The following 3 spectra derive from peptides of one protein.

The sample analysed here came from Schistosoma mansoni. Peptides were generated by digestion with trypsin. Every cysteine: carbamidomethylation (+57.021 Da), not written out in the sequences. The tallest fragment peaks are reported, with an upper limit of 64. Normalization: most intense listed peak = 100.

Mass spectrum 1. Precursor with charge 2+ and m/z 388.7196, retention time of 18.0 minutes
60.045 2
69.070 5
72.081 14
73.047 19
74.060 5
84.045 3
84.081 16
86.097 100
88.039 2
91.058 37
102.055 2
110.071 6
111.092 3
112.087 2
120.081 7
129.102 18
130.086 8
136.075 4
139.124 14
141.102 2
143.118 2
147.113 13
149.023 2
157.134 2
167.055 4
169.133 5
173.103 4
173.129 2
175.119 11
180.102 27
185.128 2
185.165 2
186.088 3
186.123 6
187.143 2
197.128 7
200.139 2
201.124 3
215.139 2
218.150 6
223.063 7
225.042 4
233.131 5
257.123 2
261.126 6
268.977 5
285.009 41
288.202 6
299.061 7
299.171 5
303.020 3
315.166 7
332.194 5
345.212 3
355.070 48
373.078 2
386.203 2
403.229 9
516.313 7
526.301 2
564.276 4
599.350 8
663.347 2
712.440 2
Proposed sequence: IM(+15.99)IANAK
Certainty: 99%
Interpreted peaks: [(84.081, "imm K-NH3"), (86.097, "imm L/I"), (129.102, "y1-H2O"), (130.086, "y1-NH3"), (147.113, "y1"), (197.128, "b2-CH4SO"), (200.139, "y2-H2O"), (201.124, "y2-NH3"), (218.150, "y2"), (233.131, "a2"), (257.123, "int. ANA"), (261.126, "b2"), (299.171, "int. IAN"), (315.166, "y3-NH3"), (332.194, "y3"), (386.203, "y4-NH3"), (403.229, "y4"), (516.313, "y5"), (599.350, "y6-CH4SO"), (663.347, "y6")]

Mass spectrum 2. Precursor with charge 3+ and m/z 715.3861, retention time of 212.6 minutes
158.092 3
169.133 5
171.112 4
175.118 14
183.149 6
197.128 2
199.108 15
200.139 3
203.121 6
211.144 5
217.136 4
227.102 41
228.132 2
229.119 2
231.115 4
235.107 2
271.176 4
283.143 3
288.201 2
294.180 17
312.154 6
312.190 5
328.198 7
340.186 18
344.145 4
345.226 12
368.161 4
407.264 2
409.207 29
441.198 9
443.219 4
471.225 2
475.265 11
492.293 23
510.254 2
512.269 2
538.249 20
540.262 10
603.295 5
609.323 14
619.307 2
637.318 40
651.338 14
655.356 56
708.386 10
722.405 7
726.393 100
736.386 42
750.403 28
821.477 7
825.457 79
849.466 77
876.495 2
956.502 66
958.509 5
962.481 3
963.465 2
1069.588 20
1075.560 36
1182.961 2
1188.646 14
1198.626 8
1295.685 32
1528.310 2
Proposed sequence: LPPVDEVVPEIMVAYFGLR
Certainty: 99%
Interpreted peaks: [(158.092, "y1-NH3"), (169.133, "int. PV-CO"), (171.112, "int. VA"), (175.118, "y1"), (183.149, "a2"), (197.128, "int. PV"), (199.108, "int. PE-CO"), (203.121, "int. MV-CO"), (211.144, "b2"), (227.102, "int. PE"), (229.119, "int. EV"), (231.115, "int. MV"), (235.107, "int. AY"), (271.176, "y2-NH3"), (288.201, "y2"), (294.180, "int. PPV"), (312.154, "int. PVD"), (328.198, "y3-NH3"), (340.186, "int. PEI"), (344.145, "int. VDE"), (345.226, "y3"), (368.161, "int. YFG"), (407.264, "b4"), (409.207, "int. PPVD"), (441.198, "int. PVDE"), (471.225, "int. PEIM"), (475.265, "y4-NH3"), (492.293, "y4"), (538.249, "int. PPVDE"), (540.262, "int. PVDEV"), (637.318, "int. PPVDEV"), (651.338, "b6"), (655.356, "y5"), (722.405, "a7"), (726.393, "y6"), (750.403, "b7"), (821.477, "a8"), (825.457, "y7"), (849.466, "b8"), (956.502, "y8"), (958.509, "y17-H2O 2+"), (1069.588, "y9"), (1075.560, "b10"), (1188.646, "b11"), (1198.626, "y10"), (1295.685, "y11")]

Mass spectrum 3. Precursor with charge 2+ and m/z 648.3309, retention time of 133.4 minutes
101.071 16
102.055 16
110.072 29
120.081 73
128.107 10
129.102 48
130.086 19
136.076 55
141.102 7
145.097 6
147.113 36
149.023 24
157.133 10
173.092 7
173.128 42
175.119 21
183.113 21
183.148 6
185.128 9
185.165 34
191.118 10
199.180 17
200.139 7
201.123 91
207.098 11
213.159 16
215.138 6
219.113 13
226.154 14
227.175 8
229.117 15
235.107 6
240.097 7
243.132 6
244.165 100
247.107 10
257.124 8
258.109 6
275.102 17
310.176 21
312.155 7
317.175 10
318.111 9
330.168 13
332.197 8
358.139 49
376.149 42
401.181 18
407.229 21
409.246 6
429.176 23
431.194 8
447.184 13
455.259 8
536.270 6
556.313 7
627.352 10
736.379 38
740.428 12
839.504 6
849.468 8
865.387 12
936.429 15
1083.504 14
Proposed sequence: (-17.03)-QYTALSIEYPK
Certainty: 99%
Interpreted peaks: [(101.071, "imm Q"), (102.055, "imm E"), (129.102, "y1-H2O"), (130.086, "y1-NH3"), (136.076, "imm Y"), (147.113, "y1"), (226.154, "y2-H2O"), (244.165, "y2"), (247.107, "a2"), (275.102, "b2"), (358.139, "b3-H2O"), (376.149, "b3"), (407.229, "y3"), (429.176, "b4-H2O"), (447.184, "b4"), (536.270, "y4"), (736.379, "y6"), (849.468, "y7")]
Probably co-isolated: VTEQVLAFVYK [z=2] - b2 201.123, y2 310.176, y3 409.246, y4 556.313, y5 627.352, y6 740.428, y7 839.504

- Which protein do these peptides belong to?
  ATP synthase subunit d, mitochondrial (G4LYX7).

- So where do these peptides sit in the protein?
  QYTALSIEYPK (73-83), IMIANAK (98-104), LPPVDEVVPEIMVAYFGLR (127-145).

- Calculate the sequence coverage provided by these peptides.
  37 of 176 residues; coverage 21%.